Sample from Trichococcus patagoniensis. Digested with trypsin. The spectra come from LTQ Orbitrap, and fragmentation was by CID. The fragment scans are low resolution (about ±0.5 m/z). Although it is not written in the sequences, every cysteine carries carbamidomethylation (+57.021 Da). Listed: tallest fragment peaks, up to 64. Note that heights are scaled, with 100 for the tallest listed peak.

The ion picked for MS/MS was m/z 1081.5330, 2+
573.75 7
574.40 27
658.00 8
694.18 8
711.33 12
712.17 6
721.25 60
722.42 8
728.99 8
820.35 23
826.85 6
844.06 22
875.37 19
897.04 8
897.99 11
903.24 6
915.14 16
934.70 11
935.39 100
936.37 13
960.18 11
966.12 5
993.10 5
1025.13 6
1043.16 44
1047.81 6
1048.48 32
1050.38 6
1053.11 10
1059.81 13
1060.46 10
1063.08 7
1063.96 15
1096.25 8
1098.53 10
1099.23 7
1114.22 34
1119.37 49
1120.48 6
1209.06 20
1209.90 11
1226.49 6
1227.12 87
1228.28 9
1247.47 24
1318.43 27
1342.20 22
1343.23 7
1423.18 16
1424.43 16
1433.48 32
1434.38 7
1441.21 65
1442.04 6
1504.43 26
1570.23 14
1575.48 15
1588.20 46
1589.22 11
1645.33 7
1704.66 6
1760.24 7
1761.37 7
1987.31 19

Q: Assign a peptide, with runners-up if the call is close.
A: NELTEAADAQAIDVFGDNLR (prob. 99%)

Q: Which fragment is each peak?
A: {"b6": 658.00, "y6": 721.25, "y6 13C": 722.42, "b7": 728.99, "y7": 820.35, "b8": 844.06, "b9-H2O": 897.04, "b9-NH3": 897.99, "y17^2+": 903.24, "b9": 915.14, "y8": 935.39, "y8 13C": 936.37, "y18^2+": 960.18, "b10-H2O": 1025.13, "b10": 1043.16, "y9": 1048.48, "b11-H2O": 1096.25, "b11": 1114.22, "y10": 1119.37, "y10 13C": 1120.48, "b12": 1227.12, "b12 13C": 1228.28, "y11": 1247.47, "y12": 1318.43, "b13": 1342.20, "b13 13C": 1343.23, "b14-NH3": 1424.43, "y13": 1433.48, "y13 13C": 1434.38, "b14": 1441.21, "b14 13C": 1442.04, "y14": 1504.43, "y15": 1575.48, "b16": 1645.33, "y16": 1704.66}